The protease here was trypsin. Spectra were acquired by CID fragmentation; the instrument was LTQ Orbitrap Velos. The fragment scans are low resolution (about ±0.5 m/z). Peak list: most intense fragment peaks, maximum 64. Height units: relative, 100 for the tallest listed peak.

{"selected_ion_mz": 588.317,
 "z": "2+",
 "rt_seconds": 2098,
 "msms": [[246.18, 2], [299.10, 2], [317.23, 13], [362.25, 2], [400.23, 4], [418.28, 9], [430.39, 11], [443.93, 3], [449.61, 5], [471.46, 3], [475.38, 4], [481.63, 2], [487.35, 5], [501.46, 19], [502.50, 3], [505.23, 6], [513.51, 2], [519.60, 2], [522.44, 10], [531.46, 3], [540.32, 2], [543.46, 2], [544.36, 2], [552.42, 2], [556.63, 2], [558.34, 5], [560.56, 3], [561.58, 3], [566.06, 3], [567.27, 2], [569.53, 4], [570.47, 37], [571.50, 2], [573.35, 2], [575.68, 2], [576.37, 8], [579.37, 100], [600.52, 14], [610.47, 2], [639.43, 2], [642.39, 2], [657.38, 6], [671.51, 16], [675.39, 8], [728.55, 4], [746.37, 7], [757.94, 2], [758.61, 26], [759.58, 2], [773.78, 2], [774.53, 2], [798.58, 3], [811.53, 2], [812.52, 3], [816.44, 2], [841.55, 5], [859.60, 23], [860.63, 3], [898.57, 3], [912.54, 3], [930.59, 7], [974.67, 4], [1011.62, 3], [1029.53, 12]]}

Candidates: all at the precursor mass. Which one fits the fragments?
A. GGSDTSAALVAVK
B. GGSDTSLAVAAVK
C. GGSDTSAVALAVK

C - GGSDTSAVALAVK. Compare the matched b and y ions: 15 for A, 14 for B and 18 for C.

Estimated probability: 0.99
Labelled peaks:
579.37	parent-H2O^2
758.61	y8
859.60	y9
501.46	y5
671.51	y7
600.52	y6
317.23	b4
1029.53	b12
430.39	y4
522.44	y11-H2O^2
418.28	b5
576.37	b7
675.39	b8
746.37	b9
930.59	b11
657.38	b8-H2O
505.23	b6
558.34	b7-H2O
487.35	b6-H2O
400.23	b5-H2O
974.67	y10
728.55	b9-H2O
912.54	b11-H2O
531.46	y11^2
1011.62	b12-H2O
860.63	y9 iso1
502.50	y5 iso1
246.18	y2
759.58	y8 iso1